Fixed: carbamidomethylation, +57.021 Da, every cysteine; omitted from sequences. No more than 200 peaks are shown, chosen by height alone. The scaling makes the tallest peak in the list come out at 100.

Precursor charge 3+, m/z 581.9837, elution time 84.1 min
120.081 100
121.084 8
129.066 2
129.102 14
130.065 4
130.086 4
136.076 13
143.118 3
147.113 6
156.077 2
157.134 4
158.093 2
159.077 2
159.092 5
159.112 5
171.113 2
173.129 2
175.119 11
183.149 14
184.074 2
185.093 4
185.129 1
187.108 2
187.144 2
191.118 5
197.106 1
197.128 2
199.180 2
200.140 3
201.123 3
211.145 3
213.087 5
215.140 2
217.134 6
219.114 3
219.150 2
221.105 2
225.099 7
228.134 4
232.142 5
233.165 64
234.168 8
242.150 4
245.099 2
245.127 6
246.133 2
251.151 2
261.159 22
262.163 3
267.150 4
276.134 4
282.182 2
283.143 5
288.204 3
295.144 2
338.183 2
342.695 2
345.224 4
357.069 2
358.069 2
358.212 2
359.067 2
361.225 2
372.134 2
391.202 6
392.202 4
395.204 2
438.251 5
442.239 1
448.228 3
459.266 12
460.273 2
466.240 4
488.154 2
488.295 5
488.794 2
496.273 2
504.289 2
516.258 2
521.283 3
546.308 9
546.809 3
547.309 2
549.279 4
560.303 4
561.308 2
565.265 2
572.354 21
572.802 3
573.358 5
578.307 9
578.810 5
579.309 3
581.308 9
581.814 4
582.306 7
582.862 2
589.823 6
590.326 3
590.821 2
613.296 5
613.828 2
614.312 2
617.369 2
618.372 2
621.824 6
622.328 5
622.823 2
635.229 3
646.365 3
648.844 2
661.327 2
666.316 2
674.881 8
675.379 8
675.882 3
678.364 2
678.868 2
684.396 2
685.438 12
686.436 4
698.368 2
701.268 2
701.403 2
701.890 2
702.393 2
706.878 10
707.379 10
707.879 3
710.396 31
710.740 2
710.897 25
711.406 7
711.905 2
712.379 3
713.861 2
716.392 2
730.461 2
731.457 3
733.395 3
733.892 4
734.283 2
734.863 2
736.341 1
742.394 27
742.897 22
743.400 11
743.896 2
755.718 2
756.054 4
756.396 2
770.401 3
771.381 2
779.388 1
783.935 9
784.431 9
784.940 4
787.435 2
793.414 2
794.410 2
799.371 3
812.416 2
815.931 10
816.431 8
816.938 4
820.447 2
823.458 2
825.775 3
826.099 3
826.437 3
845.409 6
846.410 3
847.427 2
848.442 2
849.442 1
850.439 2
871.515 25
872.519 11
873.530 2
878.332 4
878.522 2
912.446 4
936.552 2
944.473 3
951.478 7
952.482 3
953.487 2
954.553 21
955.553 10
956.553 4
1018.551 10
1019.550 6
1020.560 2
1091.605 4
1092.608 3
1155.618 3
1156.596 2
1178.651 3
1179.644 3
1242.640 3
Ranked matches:
- LFAGLSHM(+15.99)WLLNLGR, 99%
Modified residues: oxidation on M8; Monoisotopic mass: 1742.9290 Da; Mass error: +0.1 ppm; Backbone bonds with an ion: 14 of 14; Neutral mass: 1742.929 Da
Annotation: immonium F = 120.081; a2 = 233.165; y13-CH4SO++ = 710.396; y13++ = 742.394; y13-CH4SO++ isotope = 710.897; y7 = 871.515; y13++ isotope = 742.897; b2 = 261.159; y8-CH4SO = 954.553; y5 = 572.354; y4 = 459.266; y6 = 685.438; y13++ 2nd isotope = 743.400; y1 = 175.119; y7 isotope = 872.519; y8 = 1018.551; y14++ = 815.931; y12++ isotope = 707.379; y12++ = 706.878; y8-CH4SO isotope = 955.553; y14-CH4SO++ = 783.935; y14-CH4SO++ isotope = 784.431; y9++ = 578.307; y9-CH4SO++ = 546.308; y12-CH4SO++ isotope = 675.379; y14++ isotope = 816.431; y12-CH4SO++ = 674.881; immonium F isotope = 121.084; a2 isotope = 234.168; internal SH = 225.099; y8 isotope = 1019.550; y10-CH4SO++ = 589.823; y10++ = 621.824; y9++ isotope = 578.810; internal FA-CO = 191.118; y2 = 232.142; y5 isotope = 573.358; y10++ isotope = 622.328; immonium W = 159.092; internal FAG = 276.134; y9-CH4SO = 1091.605; internal LN = 228.134; y3 = 345.224; y6 isotope = 686.436; y8-CH4SO 2nd isotope = 956.553; y14-CH4SO++ 2nd isotope = 784.940; internal AGL = 242.150; y13-H2O++ isotope = 733.892; y14++ 2nd isotope = 816.938; y10-CH4SO++ isotope = 590.326; internal LS = 201.123; b2 isotope = 262.163; internal LN-CO = 200.140; y9-CH4SO++ isotope = 546.809; internal GL-CO = 143.118; y9-CH4SO isotope = 1092.608; internal FA = 219.114; y10 = 1242.640; y9++ 2nd isotope = 579.309; y11-CH4SO++ = 646.365; y12++ 2nd isotope = 707.879; y13-H2O++ = 733.395; y9 = 1155.618; y12-CH4SO++ 2nd isotope = 675.882; y11++ = 678.364; internal LS-CO = 173.129; y4 isotope = 460.273; y8 2nd isotope = 1020.560; y13++ 3rd isotope = 743.896; y12-NH3++ = 698.368; y11++ isotope = 678.868; y9-CH4SO++ 2nd isotope = 547.309; internal GLSH = 395.204; y1-NH3 = 158.093; y7 2nd isotope = 873.530; internal AG = 129.066; internal LSH = 338.183; internal SHM(+15.99) = 372.134; internal GL = 171.113; y4-NH3 = 442.239

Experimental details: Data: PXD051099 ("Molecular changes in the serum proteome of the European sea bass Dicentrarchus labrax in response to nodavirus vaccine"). The sample was obtained from Dicentrarchus labrax. The sample: material: blood serum. Enzymatic digestion was performed using trypsin. Acquired on Orbitrap Exploris 480.